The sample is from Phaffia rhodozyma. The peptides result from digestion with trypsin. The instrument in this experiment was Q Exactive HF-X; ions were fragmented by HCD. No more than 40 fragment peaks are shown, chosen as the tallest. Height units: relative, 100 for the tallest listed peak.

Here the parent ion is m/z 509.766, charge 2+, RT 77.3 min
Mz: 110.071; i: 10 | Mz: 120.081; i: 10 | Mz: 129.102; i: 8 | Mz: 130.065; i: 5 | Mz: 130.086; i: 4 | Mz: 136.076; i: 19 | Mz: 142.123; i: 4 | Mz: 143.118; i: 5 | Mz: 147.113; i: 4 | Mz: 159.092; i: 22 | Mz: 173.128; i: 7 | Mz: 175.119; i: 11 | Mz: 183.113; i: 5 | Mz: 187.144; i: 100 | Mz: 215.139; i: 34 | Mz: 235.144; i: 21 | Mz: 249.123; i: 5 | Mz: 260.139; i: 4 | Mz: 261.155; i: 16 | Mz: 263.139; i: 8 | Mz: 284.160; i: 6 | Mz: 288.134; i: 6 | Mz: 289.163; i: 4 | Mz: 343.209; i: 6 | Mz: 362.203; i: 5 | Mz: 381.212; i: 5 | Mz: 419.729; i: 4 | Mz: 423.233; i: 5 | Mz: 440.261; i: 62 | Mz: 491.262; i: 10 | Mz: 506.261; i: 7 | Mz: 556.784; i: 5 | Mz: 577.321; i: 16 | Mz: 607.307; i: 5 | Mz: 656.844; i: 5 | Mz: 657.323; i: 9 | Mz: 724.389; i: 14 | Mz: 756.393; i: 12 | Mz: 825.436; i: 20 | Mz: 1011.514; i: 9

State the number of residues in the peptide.
It contains 8 residues.

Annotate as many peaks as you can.
* 147.113 = y1
* 381.212 = y3
* 657.323 = y5
* 756.393 = y6
* 263.139 = b2
* 362.203 = b3
* 129.102 = y1-H2O
* 130.086 = y1-NH3
* 491.262 = b4-H2O
* 235.144 = a2
* 120.081 = imm F
* 136.076 = imm Y

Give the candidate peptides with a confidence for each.
VYVFEFSK [0.98]
Likely interfering peptide: TLVTTWTFHPPAR [z=3] - y1 175.119, b2 215.139, y3 343.209, y4 440.261, y5 577.321, y6 724.389, y7 825.436, y8 1011.514